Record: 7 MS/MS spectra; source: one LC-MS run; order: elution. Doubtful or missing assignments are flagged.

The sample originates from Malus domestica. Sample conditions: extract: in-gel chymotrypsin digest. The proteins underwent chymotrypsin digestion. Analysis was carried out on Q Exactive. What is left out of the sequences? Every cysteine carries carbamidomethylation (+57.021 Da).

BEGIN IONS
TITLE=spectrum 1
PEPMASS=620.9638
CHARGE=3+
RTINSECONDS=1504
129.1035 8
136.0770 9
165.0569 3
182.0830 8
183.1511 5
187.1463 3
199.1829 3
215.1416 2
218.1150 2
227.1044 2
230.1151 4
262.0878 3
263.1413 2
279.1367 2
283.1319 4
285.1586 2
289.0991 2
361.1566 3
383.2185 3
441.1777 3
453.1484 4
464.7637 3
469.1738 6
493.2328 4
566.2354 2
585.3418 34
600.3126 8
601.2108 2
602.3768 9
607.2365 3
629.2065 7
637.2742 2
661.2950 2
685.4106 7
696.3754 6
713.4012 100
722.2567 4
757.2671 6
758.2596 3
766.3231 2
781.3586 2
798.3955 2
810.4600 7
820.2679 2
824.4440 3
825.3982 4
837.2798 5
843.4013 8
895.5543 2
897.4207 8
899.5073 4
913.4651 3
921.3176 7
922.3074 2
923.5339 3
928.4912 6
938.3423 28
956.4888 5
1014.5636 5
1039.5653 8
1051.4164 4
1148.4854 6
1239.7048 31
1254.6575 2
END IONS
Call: IIRSDQPLTDDHCQY
Confidence: 99%
Mods: only the fixed ones | Elemental formula: C78H121N23O28S | Precursor error: +12.0 ppm | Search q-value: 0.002 | Cleavage: one end was not made by the enzyme | Residues whose order the peaks leave open: I1-D5, H12-Q14
Peak annotations:
mz,ion
713.4012,b6
585.3418,b5
938.3423,y7
136.0770,imm Y
182.0830,y1
810.4600,b7
921.3176,y7-NH3
685.4106,a6
696.3754,b6-NH3
1148.4854,y9
469.1738,internal-TDDH
837.2798,y6
722.2567,y5
1051.4164,y8
453.1484,y3-NH3
607.2365,y4
199.1829,a2
187.1463,internal-LT-CO
923.5339,b8
215.1416,internal-LT
289.0991,internal-CQ
566.2354,y9-NH3++
820.2679,y6-NH3
1254.6575,b11

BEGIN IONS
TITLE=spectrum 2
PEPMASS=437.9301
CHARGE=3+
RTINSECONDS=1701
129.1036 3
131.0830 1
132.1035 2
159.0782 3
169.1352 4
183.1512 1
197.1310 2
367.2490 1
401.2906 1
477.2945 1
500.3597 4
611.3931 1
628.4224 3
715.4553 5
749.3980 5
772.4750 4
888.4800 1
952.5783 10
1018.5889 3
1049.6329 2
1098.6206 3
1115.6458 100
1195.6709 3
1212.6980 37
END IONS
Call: VPPIRPIGRGSY
Confidence: 90%
Mods: none | Elemental formula: C60H98N18O15 | Precursor error: +17.2 ppm | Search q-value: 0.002 | Residues whose order the peaks leave open: I4-R5, P6-Y12
Peak annotations:
mz,ion
1115.6458,y10
1212.6980,y11
749.3980,y7
169.1352,a2
1018.5889,y9
1098.6206,y10-NH3
1195.6709,y11-NH3
197.1310,b2
888.4800,y8-NH3
367.2490,internal-PIR

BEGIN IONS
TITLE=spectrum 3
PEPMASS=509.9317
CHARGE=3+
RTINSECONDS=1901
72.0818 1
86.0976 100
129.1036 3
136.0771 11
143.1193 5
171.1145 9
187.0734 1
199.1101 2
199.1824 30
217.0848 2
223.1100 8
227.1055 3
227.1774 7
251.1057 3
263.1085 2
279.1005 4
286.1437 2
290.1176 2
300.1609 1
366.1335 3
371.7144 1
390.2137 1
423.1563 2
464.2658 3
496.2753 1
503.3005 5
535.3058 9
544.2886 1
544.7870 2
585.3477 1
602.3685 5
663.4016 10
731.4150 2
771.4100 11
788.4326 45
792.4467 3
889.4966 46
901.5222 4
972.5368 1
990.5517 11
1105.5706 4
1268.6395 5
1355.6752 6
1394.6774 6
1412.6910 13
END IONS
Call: LGSYDTPEKAARAF isolated at M+2
Confidence: 90%
Mods: none | Elemental formula: C68H104N18O22 | Residues whose order the peaks leave open: A11-F14
Peak annotations:
mz,ion
86.0976,imm L/I
889.4966,y8
1412.6910,y13
990.5517,y9
136.0771,imm Y
663.4016,y6
535.3058,y5
171.1145,b2
223.1100,internal-SY-CO
1355.6752,y12
1394.6774,y13-H2O
1268.6395,y11
143.1193,a2
1105.5706,y10
279.1005,internal-YD
251.1057,internal-SY
792.4467,y7
366.1335,internal-SYD
464.2658,y4
227.1055,internal-PE
217.0848,internal-DT
199.1101,internal-TP
423.1563,internal-GSYD
544.7870,y10-H2O++ M+1
972.5368,y9-H2O
544.2886,y10-H2O++

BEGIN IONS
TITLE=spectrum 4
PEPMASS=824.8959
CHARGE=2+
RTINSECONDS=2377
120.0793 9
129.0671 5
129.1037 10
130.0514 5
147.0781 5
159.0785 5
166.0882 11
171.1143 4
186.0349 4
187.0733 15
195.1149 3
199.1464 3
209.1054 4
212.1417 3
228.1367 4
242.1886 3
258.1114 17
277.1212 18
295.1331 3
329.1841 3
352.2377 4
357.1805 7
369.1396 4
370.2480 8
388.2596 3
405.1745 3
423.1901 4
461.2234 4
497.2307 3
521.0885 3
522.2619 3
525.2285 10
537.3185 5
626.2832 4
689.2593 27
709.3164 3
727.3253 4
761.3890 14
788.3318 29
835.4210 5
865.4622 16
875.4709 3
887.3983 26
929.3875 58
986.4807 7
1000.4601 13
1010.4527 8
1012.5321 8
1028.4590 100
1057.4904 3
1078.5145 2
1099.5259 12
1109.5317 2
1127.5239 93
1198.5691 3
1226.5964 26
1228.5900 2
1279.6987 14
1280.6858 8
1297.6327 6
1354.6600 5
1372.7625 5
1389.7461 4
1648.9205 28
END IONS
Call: AHCGVTTSDVVVAGEF
Confidence: 99%
Mods: only the fixed ones | Elemental formula: C70H109N19O25S | Precursor error: +12.7 ppm | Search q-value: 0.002 | Cleavage: one end was not made by the enzyme | Residues whose order the peaks leave open: A1-H2, G4-V5
Peak annotations:
mz,ion
1028.4590,b10
1127.5239,b11
929.3875,b9
1226.5964,b12
277.1212,y2-H2O
258.1114,internal-AGE
187.0733,internal-GE
1000.4601,a10
1099.5259,a11
166.0882,y1
525.2285,b5
120.0793,imm F
1010.4527,b10-H2O
357.1805,internal-VAGE
1297.6327,b13
835.4210,y8
129.0671,internal-AG
1354.6600,b14
159.0785,internal-GE-CO
209.1054,b2
626.2832,b6
228.1367,internal-VAG
727.3253,b7
369.1396,b3
171.1143,internal-VA
423.1901,y4
522.2619,y5
199.1464,internal-VV
295.1331,y2
497.2307,a5
709.3164,b7-H2O

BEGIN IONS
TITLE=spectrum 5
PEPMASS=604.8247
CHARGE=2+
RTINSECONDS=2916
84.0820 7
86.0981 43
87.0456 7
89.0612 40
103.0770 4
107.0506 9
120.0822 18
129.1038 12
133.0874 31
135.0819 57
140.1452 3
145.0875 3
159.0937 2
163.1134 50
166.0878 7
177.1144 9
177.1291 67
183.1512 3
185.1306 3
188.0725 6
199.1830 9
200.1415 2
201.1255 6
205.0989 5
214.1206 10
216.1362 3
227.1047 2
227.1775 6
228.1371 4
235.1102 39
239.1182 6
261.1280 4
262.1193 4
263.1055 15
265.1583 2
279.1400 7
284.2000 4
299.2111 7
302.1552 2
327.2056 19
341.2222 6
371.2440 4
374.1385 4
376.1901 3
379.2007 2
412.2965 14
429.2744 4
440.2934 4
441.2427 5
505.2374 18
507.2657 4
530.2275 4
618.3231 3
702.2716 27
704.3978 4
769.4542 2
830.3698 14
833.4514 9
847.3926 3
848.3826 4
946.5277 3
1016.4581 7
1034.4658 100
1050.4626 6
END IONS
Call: DFLSKLPEM(+15.99)L
Confidence: 55%
Peak annotations:
mz,ion
86.0981,imm L/I
235.1102,a2
120.0822,imm F
505.2374,y4
263.1055,b2
833.4514,y7
279.1400,y2
84.0820,imm K-NH3
704.3978,b6
374.1385,internal-PEM(+15.99)
261.1280,y2-H2O
376.1901,b3
618.3231,y5
946.5277,y8
769.4542,y7-CH4SO

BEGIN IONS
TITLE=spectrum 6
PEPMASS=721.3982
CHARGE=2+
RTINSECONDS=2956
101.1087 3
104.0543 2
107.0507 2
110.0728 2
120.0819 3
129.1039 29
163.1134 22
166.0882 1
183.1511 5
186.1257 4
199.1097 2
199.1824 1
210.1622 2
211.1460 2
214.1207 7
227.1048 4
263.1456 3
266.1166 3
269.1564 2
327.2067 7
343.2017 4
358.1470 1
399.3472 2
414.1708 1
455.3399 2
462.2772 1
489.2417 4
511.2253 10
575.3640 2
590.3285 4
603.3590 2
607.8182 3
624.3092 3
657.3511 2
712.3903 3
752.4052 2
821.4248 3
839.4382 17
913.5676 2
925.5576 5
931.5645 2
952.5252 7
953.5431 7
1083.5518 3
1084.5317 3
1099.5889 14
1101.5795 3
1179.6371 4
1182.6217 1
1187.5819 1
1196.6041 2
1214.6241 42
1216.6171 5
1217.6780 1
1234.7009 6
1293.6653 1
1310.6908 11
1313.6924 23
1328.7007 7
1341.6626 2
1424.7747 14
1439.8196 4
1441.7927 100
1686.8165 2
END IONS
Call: KVDFLSKLPEML + a sodium ion in place of a proton (+21.982 Da) (site open)
Confidence: 90%
Peak annotations:
mz,ion
1441.7927,p
1214.6241,y10
1313.6924,y11
839.4382,y7
1099.5889,y9
1310.6908,b11
511.2253,y4
952.5252,y8
343.2017,b3
590.3285,b10++
624.3092,y5
120.0819,imm F
101.1087,a1
607.8182,y10++
712.3903,p-H2O++
821.4248,y7-H2O
263.1456,y2
104.0543,imm M
603.3590,b5
657.3511,y11++
931.5645,b8
575.3640,a5
210.1622,b2-H2O
752.4052,y6
1196.6041,y10-H2O
913.5676,b8-H2O
211.1460,b2-NH3
414.1708,y3
1293.6653,b11-NH3

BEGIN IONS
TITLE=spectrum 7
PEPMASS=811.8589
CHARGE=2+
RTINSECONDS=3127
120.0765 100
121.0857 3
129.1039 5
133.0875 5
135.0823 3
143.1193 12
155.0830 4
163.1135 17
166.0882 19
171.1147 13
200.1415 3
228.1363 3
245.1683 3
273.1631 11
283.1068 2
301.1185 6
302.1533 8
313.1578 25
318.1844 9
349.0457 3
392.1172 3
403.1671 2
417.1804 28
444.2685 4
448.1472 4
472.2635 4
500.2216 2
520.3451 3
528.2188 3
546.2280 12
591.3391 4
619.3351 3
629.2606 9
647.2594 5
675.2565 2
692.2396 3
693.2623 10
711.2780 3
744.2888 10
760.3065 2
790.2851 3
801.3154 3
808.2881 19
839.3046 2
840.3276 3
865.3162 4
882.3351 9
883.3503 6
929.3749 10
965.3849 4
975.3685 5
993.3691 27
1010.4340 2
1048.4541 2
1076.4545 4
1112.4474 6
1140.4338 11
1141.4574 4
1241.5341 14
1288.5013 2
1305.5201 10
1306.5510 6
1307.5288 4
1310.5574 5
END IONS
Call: GLFPGFDEM(+15.99)N(+0.98)GQFF
Confidence: 80%
Next best: GLFPGFDEM(+15.99)NGQ(+0.98)FF, probability 15%
Peak annotations, assuming the first:
mz,ion
313.1578,y2
166.0882,y1
171.1147,b2
143.1193,a2
1305.5201,y11
318.1844,b3
1310.5574,b12
591.3391,a6
444.2685,a5
472.2635,b5
619.3351,b6
1288.5013,y11-NH3
760.3065,y6
1010.4340,b9